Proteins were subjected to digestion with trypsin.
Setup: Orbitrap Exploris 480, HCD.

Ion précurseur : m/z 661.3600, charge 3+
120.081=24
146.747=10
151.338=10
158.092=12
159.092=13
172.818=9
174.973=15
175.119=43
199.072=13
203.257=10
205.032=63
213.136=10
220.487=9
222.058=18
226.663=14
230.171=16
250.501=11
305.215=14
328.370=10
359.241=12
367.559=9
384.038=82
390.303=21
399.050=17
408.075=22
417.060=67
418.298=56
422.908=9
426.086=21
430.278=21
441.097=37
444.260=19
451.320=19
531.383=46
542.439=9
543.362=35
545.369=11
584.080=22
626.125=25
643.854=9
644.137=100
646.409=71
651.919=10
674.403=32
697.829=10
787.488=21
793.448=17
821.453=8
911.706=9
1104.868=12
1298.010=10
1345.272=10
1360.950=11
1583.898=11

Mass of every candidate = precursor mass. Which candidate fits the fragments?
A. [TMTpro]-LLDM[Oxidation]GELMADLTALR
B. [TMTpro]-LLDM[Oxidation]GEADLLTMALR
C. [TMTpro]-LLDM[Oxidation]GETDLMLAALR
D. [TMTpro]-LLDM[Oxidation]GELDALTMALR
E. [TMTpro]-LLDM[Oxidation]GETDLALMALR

Choose C, [TMTpro]-LLDM[Oxidation]GETDLMLAALR. Number of matched b and y ions: 6 for A, 6 for B, 10 for C, 6 for D and 8 for E.

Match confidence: 99%
Fragment matches: b3 at 646.409; b1 at 418.298; b2 at 531.383; y1 at 175.119; y5 at 543.362; y6 at 674.403; a1 at 390.303; y7 at 787.488; y4 at 430.278; b4 at 793.448; tag ion at 305.215; y1-NH3 at 158.092; y3 at 359.241